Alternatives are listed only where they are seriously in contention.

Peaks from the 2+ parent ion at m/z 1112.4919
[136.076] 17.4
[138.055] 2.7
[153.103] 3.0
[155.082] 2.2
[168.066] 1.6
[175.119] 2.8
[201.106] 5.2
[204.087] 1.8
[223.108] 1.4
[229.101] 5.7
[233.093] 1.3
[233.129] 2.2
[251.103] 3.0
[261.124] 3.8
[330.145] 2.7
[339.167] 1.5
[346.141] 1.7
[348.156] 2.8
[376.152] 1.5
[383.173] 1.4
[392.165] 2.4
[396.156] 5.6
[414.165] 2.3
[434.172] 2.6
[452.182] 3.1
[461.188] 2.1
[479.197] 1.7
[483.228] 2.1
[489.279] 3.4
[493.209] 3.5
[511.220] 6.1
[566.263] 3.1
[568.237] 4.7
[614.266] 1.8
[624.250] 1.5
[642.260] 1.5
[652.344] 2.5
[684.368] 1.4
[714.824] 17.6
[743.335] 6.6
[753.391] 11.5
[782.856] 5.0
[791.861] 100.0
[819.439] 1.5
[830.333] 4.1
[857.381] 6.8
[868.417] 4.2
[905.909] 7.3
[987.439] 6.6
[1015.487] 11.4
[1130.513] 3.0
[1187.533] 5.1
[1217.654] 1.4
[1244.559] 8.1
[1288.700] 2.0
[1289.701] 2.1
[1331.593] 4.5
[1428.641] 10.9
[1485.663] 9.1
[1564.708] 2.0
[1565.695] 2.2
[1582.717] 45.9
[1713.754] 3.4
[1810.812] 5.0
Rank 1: YSYPMPGPSGGDFDTYSNIR (prob. 99%)
Modifications: none
Theoretical neutral mass: 2222.9579 Da
Mass error: +5.1 ppm
Explained intensity: 90%
Cleavages seen: 16 of 19
Source protein: Mucin-5B (MUC5B, Q9HC84)
Taxon: Homo sapiens
Peak labels:
[136.076] 17.4 <Y immonium>
[138.055] 2.7 <none>
[153.103] 3.0 <none>
[155.082] 2.2 <internal PG>
[168.066] 1.6 <none>
[175.119] 2.8 <y1>
[201.106] 5.2 <internal PM-CO>
[204.087] 1.8 <none>
[223.108] 1.4 <a2>
[229.101] 5.7 <internal PM>
[233.093] 1.3 <b2-H2O>
[233.129] 2.2 <internal YP-CO>
[251.103] 3.0 <b2>
[261.124] 3.8 <internal YP>
[330.145] 2.7 <internal SYP-H2O>
[339.167] 1.5 <internal PGPS>
[346.141] 1.7 <none>
[348.156] 2.8 <internal SYP>
[376.152] 1.5 <none>
[383.173] 1.4 <internal PMPG>
[392.165] 2.4 <internal YPM>
[396.156] 5.6 <b3-H2O>
[414.165] 2.3 <b3>
[434.172] 2.6 <none>
[452.182] 3.1 <none>
[461.188] 2.1 <none>
[479.197] 1.7 <internal SYPM>
[483.228] 2.1 <a4>
[489.279] 3.4 <y4>
[493.209] 3.5 <b4-H2O>
[511.220] 6.1 <b4>
[566.263] 3.1 <none>
[568.237] 4.7 <none>
[614.266] 1.8 <y11-NH3 2+>
[624.250] 1.5 <b5-H2O>
[642.260] 1.5 <b5>
[652.344] 2.5 <y5>
[684.368] 1.4 <none>
[714.824] 17.6 <y13 2+>
[743.335] 6.6 <y14 2+>
[753.391] 11.5 <y6>
[782.856] 5.0 <y15-H2O 2+>
[791.861] 100.0 <y15 2+>
[819.439] 1.5 <none>
[830.333] 4.1 <none>
[857.381] 6.8 <y16 2+>
[868.417] 4.2 <y7>
[905.909] 7.3 <y17 2+>
[987.439] 6.6 <y18 2+>
[1015.487] 11.4 <y8>
[1130.513] 3.0 <y9>
[1187.533] 5.1 <y10>
[1217.654] 1.4 <none>
[1244.559] 8.1 <y11>
[1288.700] 2.0 <none>
[1289.701] 2.1 <none>
[1331.593] 4.5 <y12>
[1428.641] 10.9 <y13>
[1485.663] 9.1 <y14>
[1564.708] 2.0 <y15-H2O>
[1565.695] 2.2 <y15-NH3>
[1582.717] 45.9 <y15>
[1713.754] 3.4 <y16>
[1810.812] 5.0 <y17>

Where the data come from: Organism of origin: Homo sapiens. The sample: material: stimulated saliva; extract: LysC and trypsin digest; method: nano-LC C18 reversed phase, Q Exactive HF, top12 DDA HCD. The spectra were recorded with HCD fragmentation.